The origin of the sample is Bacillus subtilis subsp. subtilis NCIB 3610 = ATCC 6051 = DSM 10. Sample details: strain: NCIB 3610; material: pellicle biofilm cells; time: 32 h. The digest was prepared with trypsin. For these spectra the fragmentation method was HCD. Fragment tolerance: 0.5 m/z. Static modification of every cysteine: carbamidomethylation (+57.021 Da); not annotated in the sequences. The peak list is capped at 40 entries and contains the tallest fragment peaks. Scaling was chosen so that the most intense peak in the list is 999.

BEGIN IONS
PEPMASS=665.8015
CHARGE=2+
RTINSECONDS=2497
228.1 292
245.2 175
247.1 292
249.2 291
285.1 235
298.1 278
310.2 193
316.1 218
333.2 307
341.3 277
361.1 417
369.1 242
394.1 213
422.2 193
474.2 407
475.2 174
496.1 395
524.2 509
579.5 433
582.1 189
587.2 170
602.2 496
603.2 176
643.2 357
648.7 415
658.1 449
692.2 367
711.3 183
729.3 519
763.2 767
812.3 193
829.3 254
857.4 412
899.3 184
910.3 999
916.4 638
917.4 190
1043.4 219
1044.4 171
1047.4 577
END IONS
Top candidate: EADVSWFYGEK (prob. 99%)
PTMs: none
Calculated monoisotopic mass: 1329.5877 Da
Error: +0.5 ppm
Species: Bacillus subtilis
Residues the ladder does not order: E1-V4, G9-K11
Fragment assignments:
b3-H2O	298.1
b3 or y3-NH3	316.1
y3	333.2
y4	496.1
y5	643.2
y6-NH3	812.3
y6	829.3
y7-NH3	899.3
y7	916.4
y7 M+1	917.4